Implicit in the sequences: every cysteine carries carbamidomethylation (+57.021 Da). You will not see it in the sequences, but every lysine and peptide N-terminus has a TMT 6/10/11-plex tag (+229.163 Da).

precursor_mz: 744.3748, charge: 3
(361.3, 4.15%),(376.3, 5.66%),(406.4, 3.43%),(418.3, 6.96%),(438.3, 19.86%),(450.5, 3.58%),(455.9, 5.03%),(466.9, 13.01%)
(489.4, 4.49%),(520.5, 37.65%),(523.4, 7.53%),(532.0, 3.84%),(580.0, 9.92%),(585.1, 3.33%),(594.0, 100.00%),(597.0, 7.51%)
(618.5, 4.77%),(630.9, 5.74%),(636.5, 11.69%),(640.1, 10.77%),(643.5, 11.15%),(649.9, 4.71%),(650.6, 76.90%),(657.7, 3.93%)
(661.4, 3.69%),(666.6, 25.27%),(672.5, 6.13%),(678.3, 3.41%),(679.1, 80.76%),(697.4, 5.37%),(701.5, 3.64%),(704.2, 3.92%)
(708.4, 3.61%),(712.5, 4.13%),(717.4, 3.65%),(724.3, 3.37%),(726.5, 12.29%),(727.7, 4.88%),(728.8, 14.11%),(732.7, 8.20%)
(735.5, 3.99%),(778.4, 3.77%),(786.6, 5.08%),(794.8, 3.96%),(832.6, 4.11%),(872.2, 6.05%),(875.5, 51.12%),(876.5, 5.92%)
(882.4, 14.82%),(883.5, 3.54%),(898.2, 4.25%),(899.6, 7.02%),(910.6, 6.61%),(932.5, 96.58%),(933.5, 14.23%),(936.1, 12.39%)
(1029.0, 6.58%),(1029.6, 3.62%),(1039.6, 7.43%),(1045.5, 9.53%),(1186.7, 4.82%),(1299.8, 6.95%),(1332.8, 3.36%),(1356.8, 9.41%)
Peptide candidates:
  HIYPAVEFLGPCEQGER: 99%
Formula: C97[13C]4H152N25[15N]O29S; Monoisotopic mass: 2230.1044 Da; Backbone bonds with an ion: 11 of 16; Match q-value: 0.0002; Protein match: Nuclear factor of activated T-cells, cytoplasmic 2 (NFATC2, Q13469); Species: Homo sapiens; Order not fixed by the main ion series: H1-Y3, P4-A5, G15-R17
Peak assignments: 361.3 y3; 489.4 y4; 618.5 y5; 778.4 y6; 875.5 y7; 438.3 y7(2+); 932.5 y8; 466.9 y8(2+); 1045.5 y9; 523.4 y9(2+); 597.0 y10(2+); 661.4 y11(2+); 643.5 b3; 406.4 b5(2+); 910.6 b6; 455.9 b6(2+); 1039.6 b7; 520.5 b7(2+); 1186.7 b8; 594.0 b8(2+); 1299.8 b9; 650.6 b9(2+); 1356.8 b10; 679.1 b10(2+); 872.2 b13(2+); 936.1 b14(2+); 712.5 a4; 933.5 y8 13C

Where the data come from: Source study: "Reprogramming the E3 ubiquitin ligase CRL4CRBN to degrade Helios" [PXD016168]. The sample was sourced from Homo sapiens. The sample: run type: fraction series; strain: Jurkat; material: cells; health: T-cell acute lymphoblastic leukemia cell line; time: 4 hours; tmt channels: vehicle (DMSO) x3, ALV1 1 µM, ALV2 1 µM; fraction: 22. Digestion protease: trypsin. How were the spectra acquired? On Orbitrap Fusion Lumos, using CID. Fragment masses are of low resolution, good to about 0.5 m/z.